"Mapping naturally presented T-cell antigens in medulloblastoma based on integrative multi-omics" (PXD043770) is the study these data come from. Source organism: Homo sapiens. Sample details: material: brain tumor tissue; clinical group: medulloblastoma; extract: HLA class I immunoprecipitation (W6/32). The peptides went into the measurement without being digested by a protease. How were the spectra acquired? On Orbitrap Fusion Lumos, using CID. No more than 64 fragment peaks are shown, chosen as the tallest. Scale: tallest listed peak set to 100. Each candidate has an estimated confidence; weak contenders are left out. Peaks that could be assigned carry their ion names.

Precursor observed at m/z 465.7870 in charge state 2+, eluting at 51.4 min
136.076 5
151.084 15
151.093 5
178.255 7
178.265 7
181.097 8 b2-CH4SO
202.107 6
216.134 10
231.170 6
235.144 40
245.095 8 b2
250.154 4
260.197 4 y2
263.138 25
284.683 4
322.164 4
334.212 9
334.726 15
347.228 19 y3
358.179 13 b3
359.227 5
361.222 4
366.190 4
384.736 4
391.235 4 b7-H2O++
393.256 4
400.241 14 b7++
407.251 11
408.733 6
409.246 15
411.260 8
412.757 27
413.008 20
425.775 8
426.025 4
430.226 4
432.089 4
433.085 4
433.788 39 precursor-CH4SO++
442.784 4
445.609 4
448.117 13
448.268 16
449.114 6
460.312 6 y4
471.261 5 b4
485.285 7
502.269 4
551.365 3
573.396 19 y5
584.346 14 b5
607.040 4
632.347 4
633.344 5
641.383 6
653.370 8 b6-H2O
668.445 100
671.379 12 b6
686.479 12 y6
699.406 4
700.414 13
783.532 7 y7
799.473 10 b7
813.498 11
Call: M[Oxidation]PILISKI
Est. probability: 0.99
Elemental formula: C43H79N9O11S; Theoretical neutral mass: 929.5620 Da; Precursor error: -2.7 ppm; Cleavages seen: 7 of 7; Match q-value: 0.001; Order not shown by the fragments: none